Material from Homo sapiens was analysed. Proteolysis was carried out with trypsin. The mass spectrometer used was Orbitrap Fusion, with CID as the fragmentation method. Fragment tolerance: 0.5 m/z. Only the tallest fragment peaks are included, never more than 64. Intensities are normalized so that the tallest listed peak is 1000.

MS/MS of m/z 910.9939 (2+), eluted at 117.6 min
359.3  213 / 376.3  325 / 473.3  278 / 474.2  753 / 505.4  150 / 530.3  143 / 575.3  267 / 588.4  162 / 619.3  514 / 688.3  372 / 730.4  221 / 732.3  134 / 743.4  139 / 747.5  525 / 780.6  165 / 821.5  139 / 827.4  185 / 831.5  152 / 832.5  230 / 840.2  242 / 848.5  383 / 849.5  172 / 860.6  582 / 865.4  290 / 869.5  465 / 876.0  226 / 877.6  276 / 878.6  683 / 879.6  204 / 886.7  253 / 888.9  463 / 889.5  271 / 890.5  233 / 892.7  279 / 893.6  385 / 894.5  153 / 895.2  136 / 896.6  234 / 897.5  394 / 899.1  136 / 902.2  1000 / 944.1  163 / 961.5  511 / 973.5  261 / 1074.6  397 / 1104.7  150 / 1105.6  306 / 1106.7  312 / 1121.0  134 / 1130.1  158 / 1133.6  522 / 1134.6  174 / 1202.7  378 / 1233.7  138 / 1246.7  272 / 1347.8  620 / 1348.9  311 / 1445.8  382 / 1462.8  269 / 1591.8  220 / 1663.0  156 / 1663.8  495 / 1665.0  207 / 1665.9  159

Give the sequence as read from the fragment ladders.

The precursor sits at m/z 910.9939 with charge 2+, so the neutral mass is 1819.973 Da.

With water plus a proton (19.018) as the starting point, the y ladder from the C-terminus reads:
y1 376.3: +357.3 = K(+229.16)
y2 505.4: +129.1 = E
y3 619.3: +113.9 = N
y4 747.5: +128.2 = Q
y5 860.6: +113.1 = L/I
y6 973.5: +112.9 = L/I
y7 1133.6: +160.1 = C(+57.02)
y8 1246.7: +113.1 = L/I
y9 1347.8: +101.1 = T
y10 1462.8: +115.0 = D
Intact peptide (MH+) less the final y ion: 358.2 = E with the terminal +229.16

Reading the b ions from the N-terminus, with a proton (1.007) as the start:
b1 359.3: +358.3 = E with the terminal +229.16
b2 474.2: +114.9 = D
b3 575.3: +101.1 = T
b4 688.3: +113.0 = L/I
b5 848.5: +160.2 = C(+57.02)
b6 961.5: +113.0 = L/I
b7 1074.6: +113.1 = L/I
b8 1202.7: +128.1 = Q
b10 1445.8: +243.1 = a gap, perhaps D + Q, or E + N, or G + W, or R + S
From the final b ion to the whole peptide (MH+ minus water): 357.2 = K(+229.16)

The assignment is (tmt)-EDTIC(cam)LLQNEK(tmt), and calculation gives its mass as 1819.976 Da. The mass differences alone cannot distinguish L from I.

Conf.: very high
Explained peaks:
  359.3 b1
  376.3 y1
  474.2 b2
  505.4 y2
  575.3 b3
  619.3 y3
  688.3 b4
  730.4 y4-NH3
  747.5 y4
  848.5 b5
  849.5 b5 isotope
  860.6 y5
  902.2 precursor-H2O^2
  961.5 b6
  973.5 y6
  1074.6 b7
  1133.6 y7
  1134.6 y7 isotope
  1202.7 b8
  1246.7 y8
  1347.8 y9
  1348.9 y9 isotope
  1445.8 b10
  1462.8 y10